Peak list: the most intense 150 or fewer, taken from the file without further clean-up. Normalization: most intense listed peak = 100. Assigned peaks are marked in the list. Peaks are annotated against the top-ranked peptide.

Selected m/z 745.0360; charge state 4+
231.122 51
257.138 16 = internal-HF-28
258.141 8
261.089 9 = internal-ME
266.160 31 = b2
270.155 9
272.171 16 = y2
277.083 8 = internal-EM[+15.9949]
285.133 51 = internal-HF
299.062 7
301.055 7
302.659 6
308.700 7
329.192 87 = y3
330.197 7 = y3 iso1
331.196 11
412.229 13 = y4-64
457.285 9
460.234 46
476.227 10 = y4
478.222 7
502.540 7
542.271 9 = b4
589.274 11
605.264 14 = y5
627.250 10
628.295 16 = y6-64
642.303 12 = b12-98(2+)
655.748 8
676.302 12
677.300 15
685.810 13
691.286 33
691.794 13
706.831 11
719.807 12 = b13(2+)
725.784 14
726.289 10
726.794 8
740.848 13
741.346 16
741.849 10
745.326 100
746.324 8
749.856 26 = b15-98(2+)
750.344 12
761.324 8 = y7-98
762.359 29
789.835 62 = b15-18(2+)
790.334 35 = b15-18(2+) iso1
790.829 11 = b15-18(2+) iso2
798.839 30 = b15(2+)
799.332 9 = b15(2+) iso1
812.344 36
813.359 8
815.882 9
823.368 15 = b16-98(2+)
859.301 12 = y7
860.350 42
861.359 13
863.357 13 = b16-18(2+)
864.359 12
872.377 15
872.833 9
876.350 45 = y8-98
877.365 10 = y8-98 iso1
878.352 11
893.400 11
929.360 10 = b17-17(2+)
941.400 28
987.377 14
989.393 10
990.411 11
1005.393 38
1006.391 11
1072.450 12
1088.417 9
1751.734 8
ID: KHFES[+79.9663]TGRASAEGASM[+15.9949]MEDS[+79.9663]SEM[+15.9949]GPR (prob. 0.50) / KHFESTGRAS[+79.9663]AEGASM[+15.9949]M[+15.9949]EDS[+79.9663]SEMGPR (prob. 0.20) / KHFES[+79.9663]TGRASAEGASM[+15.9949]M[+15.9949]EDS[+79.9663]SEMGPR (prob. 0.10)

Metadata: The sample was sourced from Xenopus tropicalis. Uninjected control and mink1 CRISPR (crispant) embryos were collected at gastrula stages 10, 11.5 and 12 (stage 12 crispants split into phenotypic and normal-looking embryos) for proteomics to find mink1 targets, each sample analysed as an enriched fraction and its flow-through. The experiment used LTQ Orbitrap Elite as its mass spectrometer.